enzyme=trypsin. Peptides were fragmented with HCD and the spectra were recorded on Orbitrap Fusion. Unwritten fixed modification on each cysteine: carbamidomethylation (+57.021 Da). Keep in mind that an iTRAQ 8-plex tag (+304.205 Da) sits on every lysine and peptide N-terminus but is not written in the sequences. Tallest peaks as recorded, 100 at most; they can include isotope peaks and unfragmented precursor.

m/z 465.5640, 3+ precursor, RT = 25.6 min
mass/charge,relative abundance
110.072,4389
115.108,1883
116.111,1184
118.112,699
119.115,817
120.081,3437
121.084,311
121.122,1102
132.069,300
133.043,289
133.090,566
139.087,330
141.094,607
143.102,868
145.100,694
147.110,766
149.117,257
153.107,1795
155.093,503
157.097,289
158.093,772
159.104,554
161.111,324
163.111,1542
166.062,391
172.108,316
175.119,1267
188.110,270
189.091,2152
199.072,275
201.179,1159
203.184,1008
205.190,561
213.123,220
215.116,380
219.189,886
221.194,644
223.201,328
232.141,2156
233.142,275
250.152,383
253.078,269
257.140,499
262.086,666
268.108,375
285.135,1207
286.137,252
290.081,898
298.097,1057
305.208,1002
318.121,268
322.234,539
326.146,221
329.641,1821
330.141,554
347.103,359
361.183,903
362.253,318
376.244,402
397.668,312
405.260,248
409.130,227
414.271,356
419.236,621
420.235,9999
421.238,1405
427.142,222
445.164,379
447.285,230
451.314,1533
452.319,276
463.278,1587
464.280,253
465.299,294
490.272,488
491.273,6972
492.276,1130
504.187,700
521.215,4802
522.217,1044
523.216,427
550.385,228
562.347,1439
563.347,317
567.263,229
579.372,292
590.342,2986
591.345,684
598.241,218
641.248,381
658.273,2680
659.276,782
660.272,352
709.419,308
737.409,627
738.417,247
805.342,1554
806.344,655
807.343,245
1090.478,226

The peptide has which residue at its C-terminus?
R, that is, arginine.

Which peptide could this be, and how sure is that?
DAVFHCEGR
Estimated confidence: 0.99

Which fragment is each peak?
110.072	Imm-H
115.108	reporter
116.111	reporter
118.112	reporter
119.115	reporter
121.122	reporter
133.043	Imm-C(cam)
158.093	y1-NH3+
175.119	y1+
215.116	y2-NH3+
232.141	y2+
233.142	y2+ 13C
257.140	internal FH-CO
262.086	internal CE-CO
285.135	internal FH
286.137	internal FH 13C
290.081	internal CE
298.097	internal HC
329.641	y5++
330.141	y5++ 13C
347.103	internal CEG
361.183	y3+
409.130	internal HCE-H2O
420.235	b1+
421.238	b1+ 13C
427.142	internal HCE
445.164	internal FHC
463.278	a2+
464.280	a2+ 13C
491.273	b2+
492.276	b2+ 13C
504.187	y4-NH3+
521.215	y4+
522.217	y4+ 13C
523.216	y4+ 13C2
562.347	a3+
563.347	a3+ 13C
590.342	b3+
591.345	b3+ 13C
641.248	y5-NH3+
658.273	y5+
659.276	y5+ 13C
709.419	a4+
737.409	b4+
738.417	b4+ 13C
805.342	y6+
806.344	y6+ 13C
807.343	y6+ 13C2

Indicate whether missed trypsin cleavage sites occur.
There are none.